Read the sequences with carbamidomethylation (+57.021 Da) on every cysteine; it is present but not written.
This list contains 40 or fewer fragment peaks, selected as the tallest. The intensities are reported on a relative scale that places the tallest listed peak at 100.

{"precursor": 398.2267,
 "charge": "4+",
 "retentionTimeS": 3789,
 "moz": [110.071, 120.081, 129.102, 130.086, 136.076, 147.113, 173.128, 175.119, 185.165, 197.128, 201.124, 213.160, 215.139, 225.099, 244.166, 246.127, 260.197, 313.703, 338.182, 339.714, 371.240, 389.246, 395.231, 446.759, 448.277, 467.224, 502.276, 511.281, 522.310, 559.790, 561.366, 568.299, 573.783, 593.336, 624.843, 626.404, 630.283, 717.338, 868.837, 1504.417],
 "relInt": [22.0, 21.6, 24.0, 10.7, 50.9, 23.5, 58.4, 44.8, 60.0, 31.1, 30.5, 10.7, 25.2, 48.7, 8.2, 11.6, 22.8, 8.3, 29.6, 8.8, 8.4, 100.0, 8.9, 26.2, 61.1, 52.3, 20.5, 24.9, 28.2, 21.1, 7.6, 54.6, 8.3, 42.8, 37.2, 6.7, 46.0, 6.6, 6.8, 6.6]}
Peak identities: [(175.12, "y1"), (522.31, "y4"), (339.71, "y5++"), (389.25, "y6++"), (446.76, "y7++"), (511.28, "y8++"), (568.30, "y9++"), (624.84, "y10++"), (213.16, "b2"), (502.28, "y8-H2O++"), (559.79, "y9-NH3++"), (185.17, "a2"), (110.07, "immonium H")]
Proposed sequence: LVELNEDVRPHIR (confident, 99%)
Modifications: none
Molecular formula: C69H116N22O21
Monoisotopic mass: 1588.8685 Da
Share of listed intensity explained: 41%
Backbone bonds with an ion: 9 of 12

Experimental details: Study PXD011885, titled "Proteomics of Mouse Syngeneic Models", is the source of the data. Origin (species): Mus musculus. The sample: strain: 4T1; tumor type: breast cancer; extract: membrane-enriched fraction. The proteins underwent trypsin digestion. MS2 spectra: HCD, acquired on Q Exactive.